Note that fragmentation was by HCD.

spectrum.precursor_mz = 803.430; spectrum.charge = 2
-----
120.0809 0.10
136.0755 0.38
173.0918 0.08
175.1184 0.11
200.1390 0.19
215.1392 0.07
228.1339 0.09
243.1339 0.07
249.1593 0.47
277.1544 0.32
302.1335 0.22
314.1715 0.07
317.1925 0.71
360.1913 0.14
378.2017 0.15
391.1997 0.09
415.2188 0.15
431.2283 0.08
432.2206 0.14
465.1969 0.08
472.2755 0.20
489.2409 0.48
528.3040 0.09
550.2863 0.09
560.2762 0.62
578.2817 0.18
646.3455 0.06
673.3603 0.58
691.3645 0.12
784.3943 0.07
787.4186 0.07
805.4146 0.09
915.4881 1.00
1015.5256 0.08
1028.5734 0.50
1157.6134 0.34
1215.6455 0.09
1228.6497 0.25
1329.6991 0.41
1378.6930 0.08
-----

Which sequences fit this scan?
YLTAEILELAGN[+0.9840]AAR
Posterior probability: 99%

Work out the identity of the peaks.
175.1184  y1
317.1925  y3
432.2206  y4
489.2409  y5
560.2762  y6
673.3603  y7
915.4881  y9
1028.5734  y10
1157.6134  y11
1228.6497  y12
1329.6991  y13
277.1544  b2
378.2017  b3
578.2817  b5
691.3645  b6
784.3943  y8-H2O
360.1913  b3-H2O
431.2283  b4-H2O
249.1593  a2
550.2863  a5
173.0918  internal TA
215.1392  internal LT
243.1339  internal EI
302.1335  internal TAE
314.1715  internal AEI
415.2188  internal LTAE
136.0755  immonium Y